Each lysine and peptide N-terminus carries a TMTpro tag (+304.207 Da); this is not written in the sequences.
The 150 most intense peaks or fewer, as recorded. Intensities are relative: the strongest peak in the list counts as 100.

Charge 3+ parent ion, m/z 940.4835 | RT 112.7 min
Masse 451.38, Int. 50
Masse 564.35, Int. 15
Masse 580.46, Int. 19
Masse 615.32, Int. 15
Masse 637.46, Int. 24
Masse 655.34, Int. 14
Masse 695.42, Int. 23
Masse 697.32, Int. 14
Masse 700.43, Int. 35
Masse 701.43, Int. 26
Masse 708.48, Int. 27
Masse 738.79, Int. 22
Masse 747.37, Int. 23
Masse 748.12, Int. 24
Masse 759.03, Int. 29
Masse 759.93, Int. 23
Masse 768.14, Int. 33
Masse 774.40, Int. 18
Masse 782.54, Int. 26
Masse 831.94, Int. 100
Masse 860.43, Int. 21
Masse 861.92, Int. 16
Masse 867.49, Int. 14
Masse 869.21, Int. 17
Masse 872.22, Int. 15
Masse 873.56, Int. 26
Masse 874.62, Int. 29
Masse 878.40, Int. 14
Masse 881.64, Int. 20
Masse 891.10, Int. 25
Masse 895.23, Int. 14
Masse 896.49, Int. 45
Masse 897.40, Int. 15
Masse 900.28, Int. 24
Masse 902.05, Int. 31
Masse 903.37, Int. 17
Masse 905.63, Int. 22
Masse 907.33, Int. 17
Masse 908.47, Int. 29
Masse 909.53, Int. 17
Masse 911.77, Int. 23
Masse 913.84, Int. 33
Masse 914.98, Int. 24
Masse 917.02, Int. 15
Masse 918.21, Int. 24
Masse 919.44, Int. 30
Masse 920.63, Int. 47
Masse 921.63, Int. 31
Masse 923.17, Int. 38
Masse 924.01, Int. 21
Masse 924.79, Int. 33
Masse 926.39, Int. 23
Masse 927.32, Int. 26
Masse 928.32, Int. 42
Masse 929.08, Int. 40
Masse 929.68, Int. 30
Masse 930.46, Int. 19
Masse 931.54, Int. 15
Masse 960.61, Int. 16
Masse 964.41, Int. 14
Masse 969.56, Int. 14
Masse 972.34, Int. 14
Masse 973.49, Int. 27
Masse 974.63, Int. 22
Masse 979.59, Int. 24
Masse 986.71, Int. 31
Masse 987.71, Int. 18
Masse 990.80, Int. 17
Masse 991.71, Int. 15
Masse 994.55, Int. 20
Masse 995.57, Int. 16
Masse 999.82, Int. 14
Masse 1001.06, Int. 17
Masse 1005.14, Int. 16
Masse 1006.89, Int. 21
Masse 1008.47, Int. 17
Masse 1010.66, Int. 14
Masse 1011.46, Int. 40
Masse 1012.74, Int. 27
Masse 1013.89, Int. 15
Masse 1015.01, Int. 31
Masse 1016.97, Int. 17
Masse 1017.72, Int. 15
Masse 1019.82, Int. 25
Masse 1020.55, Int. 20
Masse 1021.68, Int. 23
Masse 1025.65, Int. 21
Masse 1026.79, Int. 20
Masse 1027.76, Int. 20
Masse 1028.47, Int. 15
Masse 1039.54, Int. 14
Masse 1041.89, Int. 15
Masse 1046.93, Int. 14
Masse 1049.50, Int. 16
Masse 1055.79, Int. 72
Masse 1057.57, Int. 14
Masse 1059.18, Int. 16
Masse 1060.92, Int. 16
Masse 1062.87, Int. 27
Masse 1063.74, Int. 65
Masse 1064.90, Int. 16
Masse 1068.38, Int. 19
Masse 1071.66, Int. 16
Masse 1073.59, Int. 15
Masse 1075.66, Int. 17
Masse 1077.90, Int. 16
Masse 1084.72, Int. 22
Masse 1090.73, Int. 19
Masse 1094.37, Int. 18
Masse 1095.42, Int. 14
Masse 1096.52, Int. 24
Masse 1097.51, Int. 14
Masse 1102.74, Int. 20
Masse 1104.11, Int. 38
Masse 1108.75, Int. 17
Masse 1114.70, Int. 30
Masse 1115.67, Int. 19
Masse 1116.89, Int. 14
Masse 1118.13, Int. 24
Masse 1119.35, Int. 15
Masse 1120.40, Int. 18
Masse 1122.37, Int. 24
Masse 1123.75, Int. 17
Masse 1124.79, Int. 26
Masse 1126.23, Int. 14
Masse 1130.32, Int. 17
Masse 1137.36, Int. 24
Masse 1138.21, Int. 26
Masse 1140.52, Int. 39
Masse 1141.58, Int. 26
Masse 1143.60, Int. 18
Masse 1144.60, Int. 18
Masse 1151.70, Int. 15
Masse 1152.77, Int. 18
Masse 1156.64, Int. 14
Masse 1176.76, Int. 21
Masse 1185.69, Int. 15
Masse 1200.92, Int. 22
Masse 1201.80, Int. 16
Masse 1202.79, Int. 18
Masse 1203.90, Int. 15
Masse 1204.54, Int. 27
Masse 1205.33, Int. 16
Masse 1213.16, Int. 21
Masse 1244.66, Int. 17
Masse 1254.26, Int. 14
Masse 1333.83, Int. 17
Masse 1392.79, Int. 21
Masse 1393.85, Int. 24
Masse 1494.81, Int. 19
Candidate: ELLNVIQDYTWEDNSDEK
Confidence in the match: 0.90
Elemental formula: C112[13C]14H193N25[15N]4O43
Share of listed intensity explained: 14%
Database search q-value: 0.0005
Observed mass: 2818.429 Da
Order taken from the database: E1-N4, D8-Y9, T10-W11
Ion assignments: 451.38 [y1]; 580.46 [y2]; 695.42 [y3]; 782.54 [y4]; 896.49 [y5]; 1011.46 [y6]; 1140.52 [y7]; 774.40 [b4]; 873.56 [b5]; 986.71 [b6]; 1114.70 [b7]; 1392.79 [b9]; 969.56 [b6-NH3]; 897.40 [y5 13C]; 987.71 [b6 13C]; 1115.67 [b7 13C]; 1141.58 [y7 13C]

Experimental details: The sample was taken from Homo sapiens. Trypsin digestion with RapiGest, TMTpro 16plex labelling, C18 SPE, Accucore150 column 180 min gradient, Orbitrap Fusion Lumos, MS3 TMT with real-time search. Recorded for this sample: strain: HEK293T; material: cultured cells; extract: AHA-labelled newly synthesized proteins, streptavidin enrichment. The proteins underwent trypsin digestion. Run on Orbitrap Fusion Lumos, fragmented with CID. Fragments were measured at unit resolution, so match them within 0.5 m/z.